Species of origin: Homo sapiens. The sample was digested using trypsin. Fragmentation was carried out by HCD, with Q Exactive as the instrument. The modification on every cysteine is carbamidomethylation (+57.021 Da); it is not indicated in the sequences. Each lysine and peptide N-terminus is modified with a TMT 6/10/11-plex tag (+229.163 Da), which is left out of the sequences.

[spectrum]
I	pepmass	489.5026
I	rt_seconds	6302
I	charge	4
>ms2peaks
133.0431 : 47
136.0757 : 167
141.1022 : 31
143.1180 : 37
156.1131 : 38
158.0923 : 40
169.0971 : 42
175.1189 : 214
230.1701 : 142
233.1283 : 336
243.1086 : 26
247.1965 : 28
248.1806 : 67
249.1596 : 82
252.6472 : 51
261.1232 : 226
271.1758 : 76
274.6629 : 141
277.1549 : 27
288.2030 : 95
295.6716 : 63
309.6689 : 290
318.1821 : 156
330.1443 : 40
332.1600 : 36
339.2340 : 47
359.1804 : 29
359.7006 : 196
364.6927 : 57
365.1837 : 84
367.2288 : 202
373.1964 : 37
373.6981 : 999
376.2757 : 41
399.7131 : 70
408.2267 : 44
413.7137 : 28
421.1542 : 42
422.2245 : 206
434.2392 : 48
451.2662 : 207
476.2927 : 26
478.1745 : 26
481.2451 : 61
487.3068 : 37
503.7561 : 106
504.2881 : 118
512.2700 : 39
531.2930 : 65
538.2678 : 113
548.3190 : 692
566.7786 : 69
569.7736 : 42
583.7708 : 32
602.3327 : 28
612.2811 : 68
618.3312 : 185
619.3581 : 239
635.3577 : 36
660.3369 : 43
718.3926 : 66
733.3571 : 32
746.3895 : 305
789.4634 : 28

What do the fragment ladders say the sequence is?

The precursor sits at m/z 489.5026 with charge 4+, so the neutral mass is 1953.981 Da.

Series: y; read from: C-terminus; start: water plus a proton (19.018):
y1 175.1189: +156.1011 = R
y2 288.2030: +113.0841 = L/I
y3 451.2662: +163.0632 = Y
y4 548.3190: +97.0528 = P
y5 619.3581: +71.0391 = A
y7 789.4634: +170.1053 = possibly A + V, or G + L/I
Difference between MH+ and the last y ion: 1165.53 = an unresolved gap

Start at 1.007 (a proton) and follow the b series from the N-terminus:
b1 367.2288: +366.2215 = H with the terminal +229.16
b2 504.2881: +137.0593 = H
b3 618.3312: +114.0431 = N
b4 746.3895: +128.0583 = Q

From b 746.3895, y 789.4634 and the neutral mass: 420.14 = an unresolved gap

Combined: HHNQ[420.14][170.1053]APYLR. These steps give only the mass of each gap. Any L could be I.

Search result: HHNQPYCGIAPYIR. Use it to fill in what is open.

420.14 Da is PYC[Carbamidomethyl], whose residues add up to 420.147.
170.1053 Da is GI, whose residues add up to 170.106.
Total: 1953.983 Da calculated, 1953.981 Da from the precursor.

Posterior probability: 99%
Labelled peaks:
133.0431,imm. C(cam)
136.0757,imm. Y
141.1022,AP-CO internal
158.0923,y1-NH3
169.0971,AP internal
175.1189,y1
230.1701,intact tag
233.1283,PY-CO internal
243.1086,NQ internal
249.1596,YI-CO internal
252.6472,b2 2+
261.1232,PY internal
271.1758,y2-NH3
274.6629,y4 2+
277.1549,YI internal
288.2030,y2
309.6689,b3 2+
332.1600,APY internal
339.2340,a1
364.6927,b4-H2O 2+
365.1837,b4-NH3 2+
367.2288,b1
373.6981,b4 2+
413.7137,b5-NH3 2+
421.1542,PYC internal
422.2245,b5 2+
434.2392,y3-NH3
451.2662,y3
476.2927,a2
478.1745,PYCG internal
503.7561,b6 2+
504.2881,b2
531.2930,y4-NH3
548.3190,y4
583.7708,b7 2+
602.3327,y5-NH3
612.2811,b8 2+
618.3312,b3
619.3581,y5
718.3926,a4
746.3895,b4
789.4634,y7